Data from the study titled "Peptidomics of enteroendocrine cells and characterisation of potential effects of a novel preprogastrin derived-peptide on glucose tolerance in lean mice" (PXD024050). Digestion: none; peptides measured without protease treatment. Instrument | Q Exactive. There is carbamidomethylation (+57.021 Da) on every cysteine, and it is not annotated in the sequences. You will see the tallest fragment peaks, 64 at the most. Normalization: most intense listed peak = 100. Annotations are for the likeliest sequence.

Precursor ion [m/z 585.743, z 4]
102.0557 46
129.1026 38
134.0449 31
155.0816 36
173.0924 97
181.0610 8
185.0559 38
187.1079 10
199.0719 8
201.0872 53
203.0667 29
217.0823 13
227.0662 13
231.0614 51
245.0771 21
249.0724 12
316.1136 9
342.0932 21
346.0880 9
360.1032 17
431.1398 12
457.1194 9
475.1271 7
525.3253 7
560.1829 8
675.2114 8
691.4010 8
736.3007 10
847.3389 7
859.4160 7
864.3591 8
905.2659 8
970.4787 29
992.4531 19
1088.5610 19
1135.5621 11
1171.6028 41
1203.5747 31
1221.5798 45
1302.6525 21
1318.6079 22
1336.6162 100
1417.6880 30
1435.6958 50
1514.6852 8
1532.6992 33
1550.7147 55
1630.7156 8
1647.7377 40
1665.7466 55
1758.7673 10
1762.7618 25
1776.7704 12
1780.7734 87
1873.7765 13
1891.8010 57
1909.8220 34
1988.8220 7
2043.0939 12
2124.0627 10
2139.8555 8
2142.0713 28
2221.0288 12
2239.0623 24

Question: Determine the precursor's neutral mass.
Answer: Take the m/z, subtract 1.00728, multiply what remains by 4, and you get 2338.943 Da.

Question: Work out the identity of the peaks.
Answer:
y11: 1336.6162
a2: 173.0924
y15: 1780.7734
y16-H2O: 1891.8010
y14: 1665.7466
y13: 1550.7147
b2: 201.0872
y2-H2O: 231.0614
y12: 1435.6958
imm E: 102.0557
y14-H2O: 1647.7377
y16: 1909.8220
y13-H2O: 1532.6992
y10-H2O: 1203.5747
y1: 134.0449
y12-H2O: 1417.6880
y15-H2O: 1762.7618
y11-H2O: 1318.6079
internal ED: 245.0771
y8: 992.4531
y3-H2O: 360.1032
internal ED-H2O: 227.0662
internal DT: 217.0823
y2: 249.0724
b4: 431.1398
y6: 736.3007
internal DDD: 346.0880
b3: 316.1136
b6: 675.2114
b8: 905.2659
y7: 864.3591
b5: 560.1829
internal DT-H2O: 199.0719
y18: 2139.8555
y7-NH3: 847.3389

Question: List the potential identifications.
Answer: {"AEDDEDDDVDTKKQKTEEDD": "firm, 99%"}

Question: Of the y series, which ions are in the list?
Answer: y1, y2, y6, y7, y8, y11, y12, y13, y14, y15, y16 and y18.

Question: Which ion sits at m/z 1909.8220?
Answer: It is y16 at m/z 1909.8220: the last 16 residues (EDDDVDTKKQKTEEDD), charge 1+.